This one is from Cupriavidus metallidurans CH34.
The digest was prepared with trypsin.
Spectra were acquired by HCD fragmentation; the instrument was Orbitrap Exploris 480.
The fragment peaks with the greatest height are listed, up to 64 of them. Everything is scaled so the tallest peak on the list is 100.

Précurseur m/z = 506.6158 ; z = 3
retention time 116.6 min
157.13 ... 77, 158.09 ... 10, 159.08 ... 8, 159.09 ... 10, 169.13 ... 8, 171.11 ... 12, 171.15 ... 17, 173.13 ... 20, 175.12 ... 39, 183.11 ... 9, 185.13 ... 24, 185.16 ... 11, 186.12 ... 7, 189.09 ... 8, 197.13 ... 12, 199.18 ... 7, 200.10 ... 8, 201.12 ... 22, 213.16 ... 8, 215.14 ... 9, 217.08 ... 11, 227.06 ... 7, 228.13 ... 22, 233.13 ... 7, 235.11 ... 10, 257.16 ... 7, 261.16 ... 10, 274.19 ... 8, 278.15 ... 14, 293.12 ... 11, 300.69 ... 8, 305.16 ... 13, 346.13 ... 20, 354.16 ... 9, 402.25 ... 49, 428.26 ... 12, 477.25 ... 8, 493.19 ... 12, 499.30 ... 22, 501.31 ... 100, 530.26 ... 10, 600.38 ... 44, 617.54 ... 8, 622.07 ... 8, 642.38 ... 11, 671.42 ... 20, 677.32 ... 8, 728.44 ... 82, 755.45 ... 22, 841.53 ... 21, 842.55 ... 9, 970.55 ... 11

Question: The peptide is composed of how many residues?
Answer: Peptide length = 14 residues.

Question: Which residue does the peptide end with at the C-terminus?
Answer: Arginine (R)

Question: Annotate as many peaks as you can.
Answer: 175.12 (y_1), 274.19 (y_2), 402.25 (y_3), 501.31 (y_4), 600.38 (y_5), 300.69 (y_5++), 671.42 (y_6), 728.44 (y_7), 841.53 (y_8), 185.13 (b_2), 677.32 (b_6), 158.09 (y_1-NH3), 257.16 (y_2-NH3), 530.26 (b_5-H2O), 157.13 (a_2), 171.11 (internal-LG), 189.09 (internal-SE-CO), 217.08 (internal-SE), 228.13 (internal-VQ), 235.11 (internal-FS), 261.16 (internal-LF)

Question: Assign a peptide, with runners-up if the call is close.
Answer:
1. ALFSEELGAVVQVR (confidence 99%)

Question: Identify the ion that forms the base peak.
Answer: The m/z 501.31 peak is y_4, meaning the last 4 residues (VQVR), charge 1+.